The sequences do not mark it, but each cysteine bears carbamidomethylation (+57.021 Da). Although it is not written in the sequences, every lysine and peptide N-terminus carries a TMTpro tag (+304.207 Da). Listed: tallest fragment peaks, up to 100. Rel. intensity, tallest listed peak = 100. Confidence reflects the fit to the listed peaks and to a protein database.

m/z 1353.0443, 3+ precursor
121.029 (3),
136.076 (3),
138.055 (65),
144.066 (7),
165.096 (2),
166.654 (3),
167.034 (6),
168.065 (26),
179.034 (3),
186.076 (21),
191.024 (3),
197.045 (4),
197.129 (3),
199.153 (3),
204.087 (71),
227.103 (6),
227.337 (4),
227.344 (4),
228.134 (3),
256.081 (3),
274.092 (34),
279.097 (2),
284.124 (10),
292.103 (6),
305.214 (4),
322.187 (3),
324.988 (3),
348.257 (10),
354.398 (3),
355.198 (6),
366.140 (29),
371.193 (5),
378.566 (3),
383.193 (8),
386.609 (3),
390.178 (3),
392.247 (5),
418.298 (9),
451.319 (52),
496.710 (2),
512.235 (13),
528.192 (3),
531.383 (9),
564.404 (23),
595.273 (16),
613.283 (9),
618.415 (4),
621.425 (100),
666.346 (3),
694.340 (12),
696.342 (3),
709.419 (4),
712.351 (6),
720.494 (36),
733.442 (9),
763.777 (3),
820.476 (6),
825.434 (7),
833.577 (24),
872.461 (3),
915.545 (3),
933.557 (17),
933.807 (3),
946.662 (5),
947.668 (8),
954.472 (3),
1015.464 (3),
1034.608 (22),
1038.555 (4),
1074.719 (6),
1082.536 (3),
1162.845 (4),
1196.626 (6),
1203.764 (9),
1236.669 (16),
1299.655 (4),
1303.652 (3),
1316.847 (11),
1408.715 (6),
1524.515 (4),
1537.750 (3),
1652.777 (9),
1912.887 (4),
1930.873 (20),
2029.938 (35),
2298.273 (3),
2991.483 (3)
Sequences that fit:
#1 LLSDSLTSDGDEDYDVPEGVETVIEQLLVGLK, 0.99
Precursor error: -1.6 ppm
Cleavages seen: 22 of 31
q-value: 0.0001
Neutral mass: 4056.111 Da
Residues whose order the peaks leave open: S8-D9, G10-D11, Y14-D15, P17-V23
What each peak is: 451.32 y1 +K; 564.40 y2 +L; 621.43 y3 +G; 720.49 y4 +V; 833.58 y5 +L; 946.66 y6 +L; 1074.72 y7 +Q; 1203.76 y8 +E; 1316.85 y9 +I; 418.30 b1 +L; 531.38 b2 +L; 618.42 b3 +S; 733.44 b4 +D; 820.48 b5 +S; 933.56 b6 +L; 1034.61 b7 +T; 1236.67 b9 +SD; 1408.72 b11 +GD; 1537.75 b12 +E; 1652.78 b13 +D; 1930.87 b15 +YD; 2029.94 b16 +V; 915.55 b6-H2O; 197.13 int VP; 227.10 int PE; 279.10 int DY; 284.12 int PEG; 371.19 int IEQ; 383.19 int VPEG; 512.24 int PEGVE; 613.28 int PEGVET; 136.08 imm. Y; 305.21 cleaved tag

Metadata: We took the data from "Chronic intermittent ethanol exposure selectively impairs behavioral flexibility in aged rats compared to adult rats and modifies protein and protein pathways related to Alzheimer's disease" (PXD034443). The sample is from Rattus norvegicus. Sample details: material: hippocampus; time: aged (70 weeks old at start); tmt mix: ethanol gavage and water gavage rats; fraction: 3. The sample was digested using trypsin. The peptides were measured on Q Exactive HF.